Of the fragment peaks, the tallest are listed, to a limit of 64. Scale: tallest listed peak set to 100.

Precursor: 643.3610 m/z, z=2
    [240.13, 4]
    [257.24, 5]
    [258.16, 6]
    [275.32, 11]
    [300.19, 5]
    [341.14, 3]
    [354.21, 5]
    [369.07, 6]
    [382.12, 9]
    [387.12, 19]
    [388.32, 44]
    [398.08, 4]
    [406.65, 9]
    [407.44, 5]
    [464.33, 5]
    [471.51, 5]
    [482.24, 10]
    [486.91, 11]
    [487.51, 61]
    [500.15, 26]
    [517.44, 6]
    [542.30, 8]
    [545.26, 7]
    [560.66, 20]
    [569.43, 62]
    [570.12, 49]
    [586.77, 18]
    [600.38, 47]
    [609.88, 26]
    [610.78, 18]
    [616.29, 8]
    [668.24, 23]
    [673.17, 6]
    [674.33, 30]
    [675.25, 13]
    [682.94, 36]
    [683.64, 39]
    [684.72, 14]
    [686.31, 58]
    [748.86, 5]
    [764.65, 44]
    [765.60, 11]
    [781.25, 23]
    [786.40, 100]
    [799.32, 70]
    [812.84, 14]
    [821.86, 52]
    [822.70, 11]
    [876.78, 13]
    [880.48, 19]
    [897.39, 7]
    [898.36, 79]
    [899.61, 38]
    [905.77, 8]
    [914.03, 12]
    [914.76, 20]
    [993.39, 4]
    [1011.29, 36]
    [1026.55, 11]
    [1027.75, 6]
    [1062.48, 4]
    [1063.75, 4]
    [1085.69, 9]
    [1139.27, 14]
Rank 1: (pyro)-QM(ox)EVLNAIIKK, 95%
Calculated mass: 1284.7112 Da | Share of listed intensity explained: 29% | Backbone bonds with an ion: 4 of 10 | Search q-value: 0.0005 | Source protein: LCP family protein (P5633_06010, A0A0D1KRP4) | Organism: Bacillus subtilis | Residues whose order the peaks leave open: Q1-V4, N6-I8
Assignments: y2 at 275.32, y3 at 388.32, y6 at 686.31, y7 at 799.32, b4 at 486.91, b5 at 600.38, b9 at 1011.29, y2-H2O at 257.24, y2-NH3 at 258.16, b9-H2O at 993.39, b8-H2O or y8-H2O at 880.48, b8 or y8 at 898.36

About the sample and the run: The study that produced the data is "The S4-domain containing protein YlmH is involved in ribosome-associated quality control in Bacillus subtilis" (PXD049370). Sample from Bacillus subtilis subsp. subtilis str. 168. Experimental condition: strain: 168; material: cells; medium: LB; extract: anti-FLAG affinity pull-down, in-gel tryptic digest. Proteins were proteolysed with trypsin. Tandem mass spectra were obtained on Q Exactive Plus. MS2 resolution: low (0.5 m/z tolerance).